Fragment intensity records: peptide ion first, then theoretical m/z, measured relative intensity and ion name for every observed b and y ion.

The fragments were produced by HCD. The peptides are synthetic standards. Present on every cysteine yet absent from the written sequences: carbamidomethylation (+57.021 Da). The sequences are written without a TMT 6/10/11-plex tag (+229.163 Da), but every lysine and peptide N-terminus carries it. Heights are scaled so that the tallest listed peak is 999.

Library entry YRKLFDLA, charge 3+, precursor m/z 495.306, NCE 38
[
[203.139,428] "y2"
[275.171,143] "b2++"
[393.234,285] "b1"
[583.876,143] "b5++"
[641.390,999] "b6++"
]

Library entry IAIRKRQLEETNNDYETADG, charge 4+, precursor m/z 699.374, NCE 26
[
[191.066,428] "y2"
[262.103,114] "y3"
[363.151,100] "y4"
[492.194,29] "y5"
[566.026,29] "b10+++"
[637.723,29] "b12+++"
[655.257,43] "y6"
[675.737,57] "b13+++"
[714.079,685] "b14+++"
[768.434,285] "b15+++"
[811.448,999] "b16+++"
[845.131,300] "b17+++"
[868.810,243] "b18+++"
[1216.669,29] "b16++"
]

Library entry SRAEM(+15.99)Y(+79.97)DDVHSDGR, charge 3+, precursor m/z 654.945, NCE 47
[
[175.119,160] "y1"
[232.140,999] "y2"
[237.155,140] "b2++"
[272.674,20] "b3++"
[286.133,110] "y5++"
[317.202,40] "b1"
[335.667,10] "y6++"
[337.195,150] "b4++"
[347.167,80] "y3"
[434.199,210] "y4"
[473.303,40] "b2"
[544.340,20] "b3"
[571.258,120] "y5"
[647.255,30] "b8++"
[670.327,110] "y6"
[673.383,20] "b4"
[785.354,50] "y7"
[900.381,20] "y8"
]

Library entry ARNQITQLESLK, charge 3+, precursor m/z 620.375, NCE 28
[
[286.179,70] "b3++"
[350.209,140] "b4++"
[376.276,500] "y1"
[406.751,150] "b5++"
[457.274,260] "b6++"
[489.360,320] "y2"
[521.304,899] "b7++"
[576.392,879] "y3"
[577.846,719] "b8++"
[642.367,999] "b9++"
[685.883,400] "b10++"
[705.434,639] "y4"
[742.425,200] "b11++"
[812.494,100] "b5"
[818.518,390] "y5"
[913.542,80] "b6"
[946.577,120] "y6"
[1041.600,70] "b7"
[1047.625,80] "y7"
]

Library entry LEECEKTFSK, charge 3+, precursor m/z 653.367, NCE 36
[
[343.254,589] "b1"
[376.276,400] "y1"
[463.308,490] "y2"
[472.297,529] "b2"
[534.845,709] "y5++"
[599.366,190] "y6++"
[601.339,440] "b3"
[610.376,579] "y3"
[624.339,450] "b6++"
[674.863,350] "b7++"
[679.381,500] "y7++"
[711.424,639] "y4"
[743.902,649] "y8++"
[748.397,300] "b8++"
[761.370,140] "b4"
[791.913,220] "b9++"
[808.424,999] "y9++"
[890.413,450] "b5"
[1068.682,70] "y5"
]

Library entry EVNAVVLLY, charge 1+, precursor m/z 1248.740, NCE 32
[
[359.213,120] "b1"
[458.281,120] "b2"
[572.324,240] "b3"
[643.361,629] "b4"
[742.430,999] "b5"
[841.498,949] "b6"
[954.582,619] "b7"
[1067.666,180] "b8"
]

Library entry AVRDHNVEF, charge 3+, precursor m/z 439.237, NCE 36
[
[166.086,310] "y1"
[278.692,20] "b3++"
[301.207,30] "b1"
[336.206,410] "b4++"
[400.276,20] "b2"
[404.735,709] "b5++"
[461.756,999] "b6++"
[511.291,110] "b7++"
[556.377,20] "b3"
[575.812,70] "b8++"
[671.404,90] "b4"
[808.463,20] "b5"
[922.506,40] "b6"
]